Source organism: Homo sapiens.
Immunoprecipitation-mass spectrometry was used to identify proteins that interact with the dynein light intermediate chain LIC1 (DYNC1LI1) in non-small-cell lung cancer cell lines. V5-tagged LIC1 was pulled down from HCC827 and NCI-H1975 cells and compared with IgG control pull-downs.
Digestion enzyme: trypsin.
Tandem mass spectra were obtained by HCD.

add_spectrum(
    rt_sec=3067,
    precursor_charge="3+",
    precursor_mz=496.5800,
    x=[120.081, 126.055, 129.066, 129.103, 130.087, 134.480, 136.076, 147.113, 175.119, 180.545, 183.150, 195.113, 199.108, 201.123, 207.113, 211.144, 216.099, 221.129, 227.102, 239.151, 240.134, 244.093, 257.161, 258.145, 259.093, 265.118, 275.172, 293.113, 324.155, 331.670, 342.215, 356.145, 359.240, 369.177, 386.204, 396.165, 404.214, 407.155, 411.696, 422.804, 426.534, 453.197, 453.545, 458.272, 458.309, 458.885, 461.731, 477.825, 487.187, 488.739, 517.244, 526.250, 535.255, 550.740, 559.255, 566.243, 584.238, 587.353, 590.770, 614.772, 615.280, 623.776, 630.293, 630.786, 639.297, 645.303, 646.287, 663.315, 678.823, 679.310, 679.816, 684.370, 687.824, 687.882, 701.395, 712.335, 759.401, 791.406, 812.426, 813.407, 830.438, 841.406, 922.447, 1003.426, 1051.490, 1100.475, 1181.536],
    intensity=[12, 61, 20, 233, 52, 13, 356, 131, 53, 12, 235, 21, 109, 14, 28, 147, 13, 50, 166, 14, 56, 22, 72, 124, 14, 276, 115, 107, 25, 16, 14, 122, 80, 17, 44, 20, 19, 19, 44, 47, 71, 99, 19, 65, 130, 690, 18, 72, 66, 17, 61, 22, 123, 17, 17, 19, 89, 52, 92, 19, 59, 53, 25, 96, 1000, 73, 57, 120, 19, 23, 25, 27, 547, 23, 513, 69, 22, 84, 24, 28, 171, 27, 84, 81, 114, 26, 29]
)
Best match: IPPEEMKQMEQK (almost certain)
Monoisotopic mass: 1486.7160 Da
Precursor error: +1.5 ppm
Matched intensity: 65%
Cleavages seen: 11 of 11
Taxon: Homo sapiens
Measured neutral mass: 1486.718 Da
Order taken from the database: none
Peak labels:
* 639.30 = y10²⁺
* 458.89 = y11³⁺
* 687.82 = y11²⁺
* 183.15 = a2
* 129.10 = y1-H2O
* 227.10 = internal PE
* 211.14 = b2
* 147.11 = y1
* 258.15 = y2-NH3
* 535.26 = y4
* 356.15 = internal PEE
* 663.32 = y5
* 275.17 = y2
* 1051.49 = y8
* 199.11 = internal PE-CO
* 453.20 = internal PPEE
* 630.79 = y10-NH3²⁺
* 590.77 = y9²⁺
* 584.24 = internal PPEEM
* 922.45 = y7
* 791.41 = y6
* 645.30 = y5-H2O
* 257.16 = y2-H2O
* 426.53 = y10³⁺
* 712.34 = internal PPEEMK
* 487.19 = internal PEEM
* 517.24 = y4-H2O
* 615.28 = internal PEEMK
* 646.29 = y5-NH3
* 130.09 = y1-NH3
* 386.20 = y3-H2O
* 324.16 = internal PPE
* 630.29 = y10-H2O²⁺
* 679.31 = b6-H2O
* 526.25 = y8²⁺
* 195.11 = internal PP
* 404.21 = y3
* 678.82 = y11-H2O²⁺
* 461.73 = y7²⁺
* 259.09 = internal EE